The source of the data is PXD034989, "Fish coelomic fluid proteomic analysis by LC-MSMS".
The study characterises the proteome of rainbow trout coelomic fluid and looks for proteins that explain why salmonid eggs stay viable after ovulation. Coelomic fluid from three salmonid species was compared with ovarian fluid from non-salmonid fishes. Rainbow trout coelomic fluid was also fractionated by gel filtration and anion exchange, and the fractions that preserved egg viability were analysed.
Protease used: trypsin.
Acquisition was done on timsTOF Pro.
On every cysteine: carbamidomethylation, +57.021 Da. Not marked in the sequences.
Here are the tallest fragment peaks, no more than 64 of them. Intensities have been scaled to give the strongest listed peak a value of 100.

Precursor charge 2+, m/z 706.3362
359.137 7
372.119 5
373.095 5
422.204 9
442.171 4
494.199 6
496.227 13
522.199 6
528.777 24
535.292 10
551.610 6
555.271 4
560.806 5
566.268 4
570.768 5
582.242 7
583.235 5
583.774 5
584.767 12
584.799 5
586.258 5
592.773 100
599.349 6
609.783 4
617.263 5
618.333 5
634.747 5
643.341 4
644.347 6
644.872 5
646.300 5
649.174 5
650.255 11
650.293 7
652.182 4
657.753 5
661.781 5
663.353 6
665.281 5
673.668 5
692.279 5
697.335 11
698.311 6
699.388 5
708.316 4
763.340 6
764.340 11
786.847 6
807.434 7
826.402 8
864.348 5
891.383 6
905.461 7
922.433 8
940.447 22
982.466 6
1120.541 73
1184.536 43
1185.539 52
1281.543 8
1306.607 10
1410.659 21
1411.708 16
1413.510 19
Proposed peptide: NIPM(ox)NYQIQM(ox)K
How sure: secure, 99%
Chemical formula: C60H98N16O19S2 | Error: -4.0 ppm | Explained intensity: 52% | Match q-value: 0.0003 | Neutral mass: 1410.658 Da | Residues whose order the peaks leave open: N1-I2, P3-M4, Q9-K11
Ion assignments: 359.137: internal PM(ox)N; 422.204: y3; 522.199: internal PM(ox)NY; 535.292: y4; 586.258: b5; 592.773: y9++; 599.349: y5-CH4SO; 650.255: internal PM(ox)NYQ; 663.353: y5; 697.335: p-H2O++; 763.340: internal PM(ox)NYQI; 826.402: y6; 940.447: y7; 1120.541: y9-CH4SO; 1184.536: y9; 1185.539: y9 isotope